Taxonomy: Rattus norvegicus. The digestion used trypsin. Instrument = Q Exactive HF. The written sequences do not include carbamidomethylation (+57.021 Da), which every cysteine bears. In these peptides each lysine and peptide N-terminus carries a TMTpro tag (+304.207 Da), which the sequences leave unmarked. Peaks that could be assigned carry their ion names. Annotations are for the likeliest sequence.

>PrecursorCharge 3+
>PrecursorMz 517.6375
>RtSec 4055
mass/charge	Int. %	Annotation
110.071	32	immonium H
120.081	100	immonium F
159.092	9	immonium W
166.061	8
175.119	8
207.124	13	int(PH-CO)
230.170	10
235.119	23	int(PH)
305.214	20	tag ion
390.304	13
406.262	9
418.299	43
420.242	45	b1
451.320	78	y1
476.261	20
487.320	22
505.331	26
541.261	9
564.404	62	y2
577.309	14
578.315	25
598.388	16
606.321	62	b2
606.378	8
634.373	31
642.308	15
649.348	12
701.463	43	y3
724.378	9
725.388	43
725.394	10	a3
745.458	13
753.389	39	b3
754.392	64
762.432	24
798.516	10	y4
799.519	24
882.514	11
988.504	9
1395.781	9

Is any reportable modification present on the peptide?
Negative.

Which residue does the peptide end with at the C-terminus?
Lysine (K).

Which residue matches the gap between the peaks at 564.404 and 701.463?
Between the peaks lies a gap of 137.059, matching histidine (H), for which the residue mass is 137.059.

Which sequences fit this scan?
1) DWFPHIK: almost certain